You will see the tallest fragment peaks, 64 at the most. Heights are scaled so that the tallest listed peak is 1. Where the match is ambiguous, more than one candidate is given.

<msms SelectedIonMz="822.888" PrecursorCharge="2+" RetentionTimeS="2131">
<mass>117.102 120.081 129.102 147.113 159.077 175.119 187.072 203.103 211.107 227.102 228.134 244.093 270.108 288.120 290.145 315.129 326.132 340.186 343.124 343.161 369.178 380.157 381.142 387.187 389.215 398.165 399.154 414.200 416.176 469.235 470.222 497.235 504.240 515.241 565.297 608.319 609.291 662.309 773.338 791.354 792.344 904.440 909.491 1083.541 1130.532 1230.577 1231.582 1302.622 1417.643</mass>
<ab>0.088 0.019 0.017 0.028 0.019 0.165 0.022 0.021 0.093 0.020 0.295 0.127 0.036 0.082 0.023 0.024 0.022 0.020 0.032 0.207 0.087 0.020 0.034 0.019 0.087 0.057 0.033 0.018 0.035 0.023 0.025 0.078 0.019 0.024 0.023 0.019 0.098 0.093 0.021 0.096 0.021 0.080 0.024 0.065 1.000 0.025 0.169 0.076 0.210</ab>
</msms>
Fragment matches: 175.119 y1; 290.145 y2; 389.215 y3; 504.240 y4; 662.309 y6; 791.354 y7; 904.440 y8; 1130.532 y10; 1231.582 y11; 1302.622 y12; 1417.643 y13; 228.134 b2; 343.161 b3; 414.200 b4; 515.241 b5; 773.338 y7-18; 211.107 b2-17; 326.132 b3-17; 497.235 b5-18; 159.077 SA internal; 187.072 DA internal; 227.102 PE internal; 244.093 QD internal; 270.108 DAT-18 internal; 288.120 DAT internal; 315.129 QDA internal; 340.186 PEI internal; 416.176 QDAT internal
Top candidate: VQDATPEIESADVDR
Posterior probability: 99%
Theoretical neutral mass: 1643.7639 Da
Backbone bonds with an ion: 11 of 14
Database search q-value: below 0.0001

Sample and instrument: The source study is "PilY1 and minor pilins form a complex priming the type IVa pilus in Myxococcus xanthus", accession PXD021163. The biological source of the sample is Myxococcus xanthus DK 1622. The sample was digested using trypsin. Instrument = Q Exactive.